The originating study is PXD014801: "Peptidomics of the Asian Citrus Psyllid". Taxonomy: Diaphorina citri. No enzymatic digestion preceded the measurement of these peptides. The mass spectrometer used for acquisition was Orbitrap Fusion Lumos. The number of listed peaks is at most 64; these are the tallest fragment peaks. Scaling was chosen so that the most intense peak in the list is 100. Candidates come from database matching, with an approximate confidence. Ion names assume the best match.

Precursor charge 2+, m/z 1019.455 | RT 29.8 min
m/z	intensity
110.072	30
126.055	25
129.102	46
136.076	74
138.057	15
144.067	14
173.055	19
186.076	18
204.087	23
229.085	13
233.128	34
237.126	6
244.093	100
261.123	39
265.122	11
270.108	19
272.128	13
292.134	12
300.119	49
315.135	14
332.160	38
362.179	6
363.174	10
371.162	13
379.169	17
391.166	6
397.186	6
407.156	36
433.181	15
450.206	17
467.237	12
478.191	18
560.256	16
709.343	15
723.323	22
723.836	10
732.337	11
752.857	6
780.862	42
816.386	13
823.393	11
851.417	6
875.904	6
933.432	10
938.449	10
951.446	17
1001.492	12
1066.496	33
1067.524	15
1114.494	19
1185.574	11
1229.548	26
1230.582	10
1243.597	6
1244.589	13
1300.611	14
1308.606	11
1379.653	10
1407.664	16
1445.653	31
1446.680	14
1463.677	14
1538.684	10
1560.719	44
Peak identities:
397.186 → y4
560.256 → y5
723.323 → y6
851.417 → y7
938.449 → y8
1066.496 → y10
1229.548 → y11
1300.611 → y12
1463.677 → y13
732.337 → y13^2
1560.719 → y14
780.862 → y14^2
816.386 → y15^2
933.432 → y17^2
173.055 → b2
244.093 → b3
407.156 → b4
478.191 → b5
379.169 → y4-H2O
1445.653 → y13-H2O
723.836 → y13-NH3^2
233.128 → int. PY-CO
261.123 → int. PY
332.160 → int. YAP
110.072 → immonium H
136.076 → immonium Y
Call: DGAYAPYAYGASKYYGSHP, probability 0.99
Modified residues: none | Matched intensity: 56% | Cleavages seen: 13 of 18 | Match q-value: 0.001 | From protein: Cuticle protein 12.5-like isoform X1 (LOC103514025, A0A1S3D9B9) | Taxon: Diaphorina citri | Precursor neutral mass: 2036.895 Da | Residues whose order the peaks leave open: D1-G2, G10-A11, G16-P19